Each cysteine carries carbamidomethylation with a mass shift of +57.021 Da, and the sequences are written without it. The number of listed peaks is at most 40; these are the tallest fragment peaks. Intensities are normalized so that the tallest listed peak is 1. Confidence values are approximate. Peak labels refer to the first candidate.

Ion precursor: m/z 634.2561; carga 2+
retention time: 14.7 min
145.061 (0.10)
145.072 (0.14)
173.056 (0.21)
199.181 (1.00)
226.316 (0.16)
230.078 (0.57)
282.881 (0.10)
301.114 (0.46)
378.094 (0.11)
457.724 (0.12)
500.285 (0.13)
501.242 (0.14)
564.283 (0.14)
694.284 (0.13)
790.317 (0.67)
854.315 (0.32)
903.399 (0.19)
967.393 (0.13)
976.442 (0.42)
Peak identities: y_5+ (694.284), y_6+ (854.315), y_7+ (967.393), b_1+ (173.056), b_2+ (230.078), b_3+ (301.114), y_4-CH4SO+ (501.242), y_6-CH4SO+ (790.317), y_7-CH4SO+ (903.399), a_1+ (145.061)
Likeliest peptide: (carb)-EGALCEENM(ox)R, probability 0.90
Modifications: carbamylation on the N-terminus and oxidation on M9; Molecular formula: C47H78N16O21S2; Backbone bonds with an ion: 5 of 9; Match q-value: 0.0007; Order not shown by the fragments: E6-R10

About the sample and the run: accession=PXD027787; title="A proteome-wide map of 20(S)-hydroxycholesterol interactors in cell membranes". The sample material stems from Mus musculus. Recorded for this sample: strain: NIH3T3; material: cell lysate; extract: biotinylated 20(S)-hydroxycholesterol probe pulldown. Enzyme: trypsin. The fragments were produced by HCD.